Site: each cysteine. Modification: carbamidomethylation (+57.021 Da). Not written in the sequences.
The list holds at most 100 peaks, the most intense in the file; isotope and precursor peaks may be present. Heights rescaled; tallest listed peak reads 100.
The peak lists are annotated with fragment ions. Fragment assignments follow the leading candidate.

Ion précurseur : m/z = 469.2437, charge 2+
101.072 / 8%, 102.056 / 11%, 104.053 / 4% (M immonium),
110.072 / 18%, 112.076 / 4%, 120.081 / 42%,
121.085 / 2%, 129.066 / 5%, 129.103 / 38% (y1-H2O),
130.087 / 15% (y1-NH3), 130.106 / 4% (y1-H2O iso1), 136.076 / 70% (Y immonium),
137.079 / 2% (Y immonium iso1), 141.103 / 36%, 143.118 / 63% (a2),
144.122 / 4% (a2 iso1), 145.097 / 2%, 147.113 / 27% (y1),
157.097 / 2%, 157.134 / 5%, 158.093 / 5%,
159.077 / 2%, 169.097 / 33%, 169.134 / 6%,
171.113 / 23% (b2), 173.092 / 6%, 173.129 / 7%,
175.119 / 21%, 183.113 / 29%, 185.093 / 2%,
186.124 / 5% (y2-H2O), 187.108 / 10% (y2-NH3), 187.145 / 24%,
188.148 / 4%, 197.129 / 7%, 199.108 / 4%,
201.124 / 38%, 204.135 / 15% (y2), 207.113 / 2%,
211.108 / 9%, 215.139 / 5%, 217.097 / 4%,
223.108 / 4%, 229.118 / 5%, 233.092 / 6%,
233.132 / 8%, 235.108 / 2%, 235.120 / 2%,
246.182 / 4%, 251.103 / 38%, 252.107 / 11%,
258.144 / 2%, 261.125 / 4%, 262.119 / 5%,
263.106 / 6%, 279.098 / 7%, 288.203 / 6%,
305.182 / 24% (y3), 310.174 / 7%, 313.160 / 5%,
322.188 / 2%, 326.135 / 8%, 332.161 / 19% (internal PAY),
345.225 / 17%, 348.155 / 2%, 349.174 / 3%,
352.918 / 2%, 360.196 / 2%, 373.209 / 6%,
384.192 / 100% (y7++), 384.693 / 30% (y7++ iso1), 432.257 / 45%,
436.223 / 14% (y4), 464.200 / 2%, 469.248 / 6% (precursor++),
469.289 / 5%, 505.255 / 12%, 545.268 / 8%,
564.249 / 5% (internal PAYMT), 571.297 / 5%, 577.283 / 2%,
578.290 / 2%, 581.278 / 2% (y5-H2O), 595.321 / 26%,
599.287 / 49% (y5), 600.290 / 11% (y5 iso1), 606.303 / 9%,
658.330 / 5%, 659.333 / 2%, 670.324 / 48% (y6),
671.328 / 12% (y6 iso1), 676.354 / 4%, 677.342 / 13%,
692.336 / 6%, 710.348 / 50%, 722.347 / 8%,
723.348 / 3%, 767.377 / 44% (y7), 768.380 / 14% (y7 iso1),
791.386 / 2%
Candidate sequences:
1. AVPAYMTGK 0.99
Mods: none; Chemical formula: C42H68N10O12S; Error: -1.1 ppm; Bonds covered: 7 of 8; Protein: V-type proton ATPase 116 kDa subunit a 4 (ATP6V0A4, Q9HBG4); Location: 161-169; Residues the ladder does not order: A1-V2

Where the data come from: Species sampled: Homo sapiens. Sample conditions: material: saliva; clinical group: healthy; fraction: 2. Digest: trypsin. How were the ions fragmented? By HCD.